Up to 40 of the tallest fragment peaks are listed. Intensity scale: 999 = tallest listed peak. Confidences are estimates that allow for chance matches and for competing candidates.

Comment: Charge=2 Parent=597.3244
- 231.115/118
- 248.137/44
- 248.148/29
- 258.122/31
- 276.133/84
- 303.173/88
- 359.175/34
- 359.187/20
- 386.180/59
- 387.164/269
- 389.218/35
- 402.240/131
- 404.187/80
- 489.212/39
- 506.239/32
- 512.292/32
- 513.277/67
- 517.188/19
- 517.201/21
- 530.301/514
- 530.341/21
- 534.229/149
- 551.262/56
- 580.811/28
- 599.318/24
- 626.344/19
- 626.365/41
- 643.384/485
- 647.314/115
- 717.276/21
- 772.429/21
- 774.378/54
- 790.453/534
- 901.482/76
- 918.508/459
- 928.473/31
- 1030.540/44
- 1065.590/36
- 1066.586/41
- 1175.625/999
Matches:
1. QFQFIQVAGR (99%)
Molecular formula: C55H84N16O14; Matched intensity: 69%; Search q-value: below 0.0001; Organism: Bos taurus; Neutral mass: 1192.634 Da; Residues whose order the peaks leave open: A8-R10
Peak assignments: a2+ 248.14 | b2-H2O+ 258.12 | b2+ 276.13 | y3+ 303.17 | b3-H2O+ 386.18 | b3-NH3+ 387.16 | internal QFI 389.22 | y4+ 402.24 | b3+ 404.19 | y5-NH3+ 513.28 | y5+ 530.30 | b4-NH3+ 534.23 | b4+ 551.26 | y6-NH3+ 626.37 | y6+ 643.38 | b5-NH3+ 647.31 | b6-H2O+ 774.38 | y7+ 790.45 | y8-NH3+ 901.48 | y8+ 918.51 | y9+ 1065.59 | y9+ isotope 1066.59

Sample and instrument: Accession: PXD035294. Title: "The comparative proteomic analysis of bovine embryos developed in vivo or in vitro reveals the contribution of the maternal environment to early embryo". The specimen is from Bos taurus. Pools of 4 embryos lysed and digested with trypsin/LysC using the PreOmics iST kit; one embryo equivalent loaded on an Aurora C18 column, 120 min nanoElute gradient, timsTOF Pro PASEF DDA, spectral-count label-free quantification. The digest was prepared with trypsin. The instrument used was timsTOF.